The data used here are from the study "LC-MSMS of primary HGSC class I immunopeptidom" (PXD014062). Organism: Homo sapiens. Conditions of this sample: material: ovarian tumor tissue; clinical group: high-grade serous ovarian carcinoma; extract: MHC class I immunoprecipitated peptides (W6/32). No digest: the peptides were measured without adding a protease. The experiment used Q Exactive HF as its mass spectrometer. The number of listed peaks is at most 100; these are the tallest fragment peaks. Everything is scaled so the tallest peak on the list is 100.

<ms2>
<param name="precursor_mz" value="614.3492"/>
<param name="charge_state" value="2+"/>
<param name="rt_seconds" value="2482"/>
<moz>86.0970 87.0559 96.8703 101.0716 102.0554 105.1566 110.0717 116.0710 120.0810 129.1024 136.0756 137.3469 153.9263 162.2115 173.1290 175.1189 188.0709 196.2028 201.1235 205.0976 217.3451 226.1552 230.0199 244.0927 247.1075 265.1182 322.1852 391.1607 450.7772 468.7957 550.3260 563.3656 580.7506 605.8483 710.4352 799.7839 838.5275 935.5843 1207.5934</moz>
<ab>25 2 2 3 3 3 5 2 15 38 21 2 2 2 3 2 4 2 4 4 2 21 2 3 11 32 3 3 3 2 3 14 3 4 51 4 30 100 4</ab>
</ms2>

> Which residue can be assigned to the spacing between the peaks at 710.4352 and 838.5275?
With a residue mass of 128.0950, lysine (K) matches the gap of 128.0923.

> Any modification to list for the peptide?
No, nothing to report.

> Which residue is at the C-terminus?
That is phenylalanine (F).

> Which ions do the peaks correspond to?
935.5843 (y7), 710.4352 (y5), 265.1182 (a2), 838.5275 (y6), 86.0970 (imm. L/I), 136.0756 (imm. Y), 226.1552 (internal PK), 120.0810 (imm. F), 563.3656 (y4), 102.0554 (a1), 322.1852 (y2)

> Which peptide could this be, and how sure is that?
EYPKFLKRF (prob. 0.99)

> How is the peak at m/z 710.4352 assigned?
Peak at m/z 710.4352, assigned y5: the last 5 residues (FLKRF), charge 1+.